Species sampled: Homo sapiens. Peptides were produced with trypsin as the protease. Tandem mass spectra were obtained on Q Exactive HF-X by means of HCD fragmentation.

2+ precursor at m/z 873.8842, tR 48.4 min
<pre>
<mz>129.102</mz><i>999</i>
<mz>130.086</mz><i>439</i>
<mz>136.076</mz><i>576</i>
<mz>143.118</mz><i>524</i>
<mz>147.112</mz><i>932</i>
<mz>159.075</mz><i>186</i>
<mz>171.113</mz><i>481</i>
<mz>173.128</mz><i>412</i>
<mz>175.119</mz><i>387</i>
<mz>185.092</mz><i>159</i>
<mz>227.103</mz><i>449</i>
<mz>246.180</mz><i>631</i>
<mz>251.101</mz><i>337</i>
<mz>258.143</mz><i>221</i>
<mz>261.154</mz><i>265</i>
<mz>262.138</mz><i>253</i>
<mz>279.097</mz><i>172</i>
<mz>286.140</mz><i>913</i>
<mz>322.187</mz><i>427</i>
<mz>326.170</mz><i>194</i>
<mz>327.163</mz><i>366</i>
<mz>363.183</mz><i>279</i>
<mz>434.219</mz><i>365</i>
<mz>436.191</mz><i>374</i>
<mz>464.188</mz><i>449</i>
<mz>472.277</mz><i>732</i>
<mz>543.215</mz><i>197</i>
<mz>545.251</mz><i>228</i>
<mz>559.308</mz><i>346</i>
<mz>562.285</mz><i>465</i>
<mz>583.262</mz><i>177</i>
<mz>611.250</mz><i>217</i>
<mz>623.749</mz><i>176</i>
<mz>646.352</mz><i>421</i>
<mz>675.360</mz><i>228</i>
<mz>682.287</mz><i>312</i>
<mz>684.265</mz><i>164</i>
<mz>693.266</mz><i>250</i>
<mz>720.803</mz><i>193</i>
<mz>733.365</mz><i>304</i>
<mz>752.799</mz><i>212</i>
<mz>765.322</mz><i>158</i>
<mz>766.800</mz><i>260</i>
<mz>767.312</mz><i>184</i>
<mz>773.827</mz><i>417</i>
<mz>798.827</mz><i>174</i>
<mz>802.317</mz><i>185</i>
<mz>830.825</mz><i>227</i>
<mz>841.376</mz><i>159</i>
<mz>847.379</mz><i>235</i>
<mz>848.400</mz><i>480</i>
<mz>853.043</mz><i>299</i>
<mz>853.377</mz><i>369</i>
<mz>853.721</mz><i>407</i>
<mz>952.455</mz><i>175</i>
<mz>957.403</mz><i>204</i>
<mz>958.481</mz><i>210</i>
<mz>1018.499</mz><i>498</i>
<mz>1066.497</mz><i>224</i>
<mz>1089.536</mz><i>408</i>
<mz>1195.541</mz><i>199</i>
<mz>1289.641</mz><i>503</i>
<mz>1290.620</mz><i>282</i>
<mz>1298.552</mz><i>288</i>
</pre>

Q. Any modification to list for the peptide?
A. Nope.

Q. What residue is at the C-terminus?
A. K, lysine.

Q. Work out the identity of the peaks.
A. 147.112 y_1 +K; 262.138 y_2 +D; 363.183 y_3 +T; 434.219 y_4 +A; 562.285 y_5 +Q; 675.360 y_6 +I; 952.455 y_8 +NY; 1066.497 y_9 +N; 1195.541 y_10 +E; 1298.552 y_11 +C; 171.113 b_2 +VA; 286.140 b_3 +D; 129.102 y_1-H2O; 130.086 y_1-NH3; 545.251 y_5-NH3; 143.118 a_2; 258.143 a_3; 136.076 immonium Y

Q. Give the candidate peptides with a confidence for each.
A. {"VADYCENNYIQATDK": "99%"}